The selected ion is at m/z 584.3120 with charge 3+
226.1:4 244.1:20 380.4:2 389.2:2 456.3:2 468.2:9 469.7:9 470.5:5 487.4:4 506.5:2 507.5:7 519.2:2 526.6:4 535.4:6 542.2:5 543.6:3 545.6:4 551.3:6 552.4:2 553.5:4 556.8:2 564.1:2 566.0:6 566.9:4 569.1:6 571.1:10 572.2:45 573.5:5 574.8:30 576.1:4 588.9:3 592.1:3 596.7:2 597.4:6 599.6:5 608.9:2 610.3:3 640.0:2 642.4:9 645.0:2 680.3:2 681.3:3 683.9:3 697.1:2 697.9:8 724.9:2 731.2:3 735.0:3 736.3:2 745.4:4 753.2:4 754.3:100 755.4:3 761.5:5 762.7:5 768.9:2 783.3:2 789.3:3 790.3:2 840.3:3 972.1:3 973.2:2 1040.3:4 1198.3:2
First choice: PELQPSTSTEQPVIPK, probability 0.99
Modified residues: none
Chemical formula: C77H127N19O27
Monoisotopic mass: 1749.9149 Da
Precursor mass error: -0.4 ppm
Explained intensity: 37%
Backbone bonds with an ion: 7 of 15
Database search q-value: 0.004
Protein's organism: Mus musculus
Precursor neutral mass: 1749.914 Da
Order taken from the database: P1-Q4, P5-T7, T9-E10, V13-I14, P15-K16
Matched peaks: y2-H2O at 226.1 | y2 at 244.1 | y4 at 456.3 | b4 at 468.2 | y5 at 553.5 | y12++ at 642.4 | y6 at 681.3 | b7 at 753.2 | b14++ at 754.3 | b8 at 840.3

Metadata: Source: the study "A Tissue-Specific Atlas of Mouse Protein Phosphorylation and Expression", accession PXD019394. The sample derives from Mus musculus. Experimental condition: run type: fraction series; material: testis; extract: phosphopeptides, SCX-IMAC enrichment; fraction: 6. For digestion, trypsin was used. Run on LTQ Orbitrap, fragmented with CID. Fragment masses are of low resolution, good to about 0.5 m/z.